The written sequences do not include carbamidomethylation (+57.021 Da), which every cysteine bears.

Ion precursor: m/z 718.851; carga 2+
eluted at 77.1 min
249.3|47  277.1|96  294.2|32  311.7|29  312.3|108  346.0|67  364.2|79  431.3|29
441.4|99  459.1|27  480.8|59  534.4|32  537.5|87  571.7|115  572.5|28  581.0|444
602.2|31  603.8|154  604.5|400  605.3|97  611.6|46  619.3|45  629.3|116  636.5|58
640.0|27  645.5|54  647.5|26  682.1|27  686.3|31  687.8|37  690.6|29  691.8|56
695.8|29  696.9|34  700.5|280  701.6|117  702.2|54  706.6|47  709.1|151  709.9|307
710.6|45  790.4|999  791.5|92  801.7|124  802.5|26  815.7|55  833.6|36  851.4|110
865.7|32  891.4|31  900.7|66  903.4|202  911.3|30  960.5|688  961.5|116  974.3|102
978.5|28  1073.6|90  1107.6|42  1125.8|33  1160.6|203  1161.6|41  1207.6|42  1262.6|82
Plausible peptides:
1) FESLGIWYEHR, 99%
Formula: C68H93N17O18 | Monoisotopic mass: 1435.6884 Da | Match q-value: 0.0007 | Protein: Isocitrate dehydrogenase [NADP] cytoplasmic (IDP2, P41939) | Position in protein: 239-249 | Taxon: Saccharomyces cerevisiae | Precursor neutral mass: 1435.687 Da
Peak annotations: 249.3 -> a2 | 277.1 -> b2 | 294.2 -> y2-H2O | 312.3 -> y2 | 346.0 -> b3-H2O | 364.2 -> b3 | 441.4 -> y3 | 459.1 -> b4-H2O | 480.8 -> y7²⁺ | 534.4 -> b5 | 537.5 -> y8²⁺ | 581.0 -> y9²⁺ | 604.5 -> y4 | 605.3 -> y4 13C | 619.3 -> a6 | 629.3 -> b6-H2O | 645.5 -> y10²⁺ | 647.5 -> b6 | 709.9 -> precursor-H2O²⁺ | 790.4 -> y5 | 791.5 -> y5 13C | 833.6 -> b7 | 903.4 -> y6 | 960.5 -> y7 | 961.5 -> y7 13C | 978.5 -> b8-H2O | 1073.6 -> y8 | 1107.6 -> b9-H2O | 1160.6 -> y9 | 1161.6 -> y9 13C | 1262.6 -> b10

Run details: The sample was taken from Saccharomyces cerevisiae. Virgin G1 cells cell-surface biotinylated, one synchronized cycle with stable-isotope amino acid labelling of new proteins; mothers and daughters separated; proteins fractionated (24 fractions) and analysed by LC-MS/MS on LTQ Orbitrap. The peptides come from proteins digested with trypsin. Mass spectrometer: LTQ Orbitrap. Fragments were measured at unit resolution, so match them within 0.5 m/z.